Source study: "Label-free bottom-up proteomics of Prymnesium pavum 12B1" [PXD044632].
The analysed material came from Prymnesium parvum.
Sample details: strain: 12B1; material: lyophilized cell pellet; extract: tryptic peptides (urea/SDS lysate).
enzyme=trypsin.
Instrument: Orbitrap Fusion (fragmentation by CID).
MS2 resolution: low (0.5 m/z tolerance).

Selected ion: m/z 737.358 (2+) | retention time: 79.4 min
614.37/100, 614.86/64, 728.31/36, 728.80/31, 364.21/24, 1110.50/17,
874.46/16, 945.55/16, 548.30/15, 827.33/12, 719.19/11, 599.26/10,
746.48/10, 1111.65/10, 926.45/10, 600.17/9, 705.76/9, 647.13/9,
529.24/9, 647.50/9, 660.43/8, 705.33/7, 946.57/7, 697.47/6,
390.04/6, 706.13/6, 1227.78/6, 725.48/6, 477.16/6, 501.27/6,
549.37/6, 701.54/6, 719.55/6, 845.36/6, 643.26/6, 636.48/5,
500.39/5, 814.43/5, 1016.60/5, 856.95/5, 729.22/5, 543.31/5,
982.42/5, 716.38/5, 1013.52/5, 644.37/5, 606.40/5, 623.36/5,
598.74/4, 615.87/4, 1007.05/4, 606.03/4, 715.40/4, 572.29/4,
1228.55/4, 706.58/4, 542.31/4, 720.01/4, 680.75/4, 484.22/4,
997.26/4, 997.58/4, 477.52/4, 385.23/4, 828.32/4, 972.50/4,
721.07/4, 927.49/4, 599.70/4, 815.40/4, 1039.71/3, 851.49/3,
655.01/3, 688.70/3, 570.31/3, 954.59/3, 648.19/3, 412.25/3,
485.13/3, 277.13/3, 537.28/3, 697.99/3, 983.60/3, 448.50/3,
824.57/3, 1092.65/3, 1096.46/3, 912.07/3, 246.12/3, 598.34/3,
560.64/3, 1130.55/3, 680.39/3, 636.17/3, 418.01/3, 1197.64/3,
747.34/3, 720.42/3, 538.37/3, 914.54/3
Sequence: DMPNAAQVVAIC(cam)GK (0.99)
Chemical formula: C61H104N18O20S2
Calculated mass: 1472.7116 Da
Share of listed intensity explained: 42%
Bonds covered: 10 of 13
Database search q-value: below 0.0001
Protein: monogalactosyldiacylglycerol synthase (AB1Y20_018866, A0AB34JPV9)
Protein positions: 274-287
Species: Prymnesium parvum
Precursor neutral mass: 1472.701 Da
Residues the ladder does not order: D1-M2, C12-K14
Fragment matches:
364.21	y3
501.27	a5
529.24	b5
548.30	y5
549.37	y5 13C
572.29	a6
614.37	y12++
647.50	y6
728.80	precursor-H2O++
746.48	y7
747.34	y7 13C
827.33	b8
828.32	b8 13C
874.46	y8
926.45	b9
945.55	y9
946.57	y9 13C
997.58	b10
1016.60	y10
1092.65	b11-H2O
1110.50	b11
1111.65	b11 13C
1130.55	y11